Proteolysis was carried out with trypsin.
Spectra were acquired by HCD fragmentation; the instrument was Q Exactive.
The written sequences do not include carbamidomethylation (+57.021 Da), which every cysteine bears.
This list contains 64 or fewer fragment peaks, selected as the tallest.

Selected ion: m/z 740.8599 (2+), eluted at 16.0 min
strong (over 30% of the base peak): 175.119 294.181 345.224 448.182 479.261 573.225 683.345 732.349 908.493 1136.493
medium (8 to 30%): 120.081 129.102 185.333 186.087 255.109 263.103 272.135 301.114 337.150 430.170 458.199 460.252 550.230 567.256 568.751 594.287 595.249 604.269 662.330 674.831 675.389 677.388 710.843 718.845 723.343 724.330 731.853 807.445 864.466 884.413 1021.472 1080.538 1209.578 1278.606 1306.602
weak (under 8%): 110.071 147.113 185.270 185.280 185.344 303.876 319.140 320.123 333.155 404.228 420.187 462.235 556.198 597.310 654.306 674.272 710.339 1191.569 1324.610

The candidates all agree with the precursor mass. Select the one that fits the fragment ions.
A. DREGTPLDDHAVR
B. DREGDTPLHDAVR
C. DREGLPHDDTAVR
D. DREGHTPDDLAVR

The answer is B.

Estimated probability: 99%
Fragment assignments:
mz,ion
175.119,y1
345.224,y3
460.252,y4
597.310,y5
807.445,y7
404.228,y7^2
908.493,y8
1080.538,y10
1209.578,y11
683.345,y12^2
272.135,b2
458.199,b4
573.225,b5
674.272,b6
884.413,b8
1021.472,b9
1136.493,b10
568.751,b10^2
604.269,b11^2
1306.602,b12
1191.569,y11-H2O
674.831,y12-NH3^2
255.109,b2-NH3
556.198,b5-NH3
1278.606,a12
731.853,parent-H2O^2
732.349,parent-NH3^2
110.071,imm(H)